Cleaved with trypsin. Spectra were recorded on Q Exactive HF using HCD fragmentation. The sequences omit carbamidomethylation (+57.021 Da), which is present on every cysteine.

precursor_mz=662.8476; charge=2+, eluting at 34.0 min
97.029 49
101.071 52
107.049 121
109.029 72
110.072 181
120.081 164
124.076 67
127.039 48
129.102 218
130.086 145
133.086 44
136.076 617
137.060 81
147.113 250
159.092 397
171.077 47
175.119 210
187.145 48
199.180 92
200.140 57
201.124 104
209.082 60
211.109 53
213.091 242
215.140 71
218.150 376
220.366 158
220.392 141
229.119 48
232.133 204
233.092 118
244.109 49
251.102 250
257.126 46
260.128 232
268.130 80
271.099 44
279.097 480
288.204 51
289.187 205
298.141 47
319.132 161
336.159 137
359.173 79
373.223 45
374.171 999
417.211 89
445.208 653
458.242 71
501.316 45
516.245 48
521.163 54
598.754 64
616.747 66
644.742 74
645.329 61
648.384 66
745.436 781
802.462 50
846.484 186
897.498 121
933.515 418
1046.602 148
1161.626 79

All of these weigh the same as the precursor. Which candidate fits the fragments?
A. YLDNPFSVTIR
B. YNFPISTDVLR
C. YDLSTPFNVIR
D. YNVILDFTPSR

Which one? C, YDLSTPFNVIR. b and y ions matched to peaks: 4 for A, 3 for B, 11 for C and 2 for D.

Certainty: secure
Peak identities: 120.081 immonium F, 136.076 immonium Y, 175.119 y1, 201.124 int(LS), 229.119 int(DL), 251.102 a2, 279.097 b2, 288.204 y2, 359.173 int(PFN), 373.223 y6²⁺, 374.171 b3-H2O, 458.242 int(PFNV), 501.316 y4, 648.384 y5, 745.436 y6, 846.484 y7, 933.515 y8, 1046.602 y9, 1161.626 y10